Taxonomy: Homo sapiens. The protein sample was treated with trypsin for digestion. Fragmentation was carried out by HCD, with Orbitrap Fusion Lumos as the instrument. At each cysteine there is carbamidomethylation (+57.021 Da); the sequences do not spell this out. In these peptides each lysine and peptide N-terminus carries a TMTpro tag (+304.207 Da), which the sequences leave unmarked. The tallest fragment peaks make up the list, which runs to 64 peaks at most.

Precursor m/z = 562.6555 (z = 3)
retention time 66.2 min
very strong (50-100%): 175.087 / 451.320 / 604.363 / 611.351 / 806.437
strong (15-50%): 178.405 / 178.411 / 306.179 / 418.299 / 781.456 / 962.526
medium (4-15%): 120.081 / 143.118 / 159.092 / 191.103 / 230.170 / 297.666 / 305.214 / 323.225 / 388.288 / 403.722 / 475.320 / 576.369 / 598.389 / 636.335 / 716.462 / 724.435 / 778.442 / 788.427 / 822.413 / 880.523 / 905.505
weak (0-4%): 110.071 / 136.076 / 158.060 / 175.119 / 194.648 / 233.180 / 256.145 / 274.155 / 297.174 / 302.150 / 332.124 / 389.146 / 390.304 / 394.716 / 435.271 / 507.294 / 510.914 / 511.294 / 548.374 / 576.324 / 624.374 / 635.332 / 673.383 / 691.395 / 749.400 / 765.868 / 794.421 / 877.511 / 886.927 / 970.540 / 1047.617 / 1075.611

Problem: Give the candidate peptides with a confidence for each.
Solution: LGEW[Oxidation]VGLCK
ID confidence: 0.90

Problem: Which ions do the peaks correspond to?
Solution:
| m/z | ion |
|---|---|
| 159.092 | W immonium |
| 274.155 | int. W[Oxidation]V-CO |
| 297.666 | y_2-NH3 2+ |
| 302.150 | int. W[Oxidation]V |
| 305.214 | tag ion |
| 306.179 | y_2 2+ |
| 332.124 | int. EW[Oxidation] |
| 389.146 | int. GEW[Oxidation] |
| 390.304 | a_1 |
| 418.299 | b_1 |
| 451.320 | y_1 |
| 475.320 | b_2 |
| 576.369 | a_3 |
| 604.363 | b_3 |
| 611.351 | y_2 |
| 724.435 | y_3 |
| 778.442 | a_4 |
| 781.456 | y_4 |
| 788.427 | b_4-H2O |
| 806.437 | b_4 |
| 877.511 | a_5 |
| 880.523 | y_5 |
| 905.505 | b_5 |
| 962.526 | b_6 |
| 1047.617 | a_7 |
| 1075.611 | b_7 |

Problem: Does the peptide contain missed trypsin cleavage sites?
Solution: No missed cleavages.

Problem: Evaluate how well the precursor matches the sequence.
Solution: Calc. m/z 562.6562, error -1.2 ppm.

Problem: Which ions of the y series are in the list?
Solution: y1, y2, y3, y4 and y5.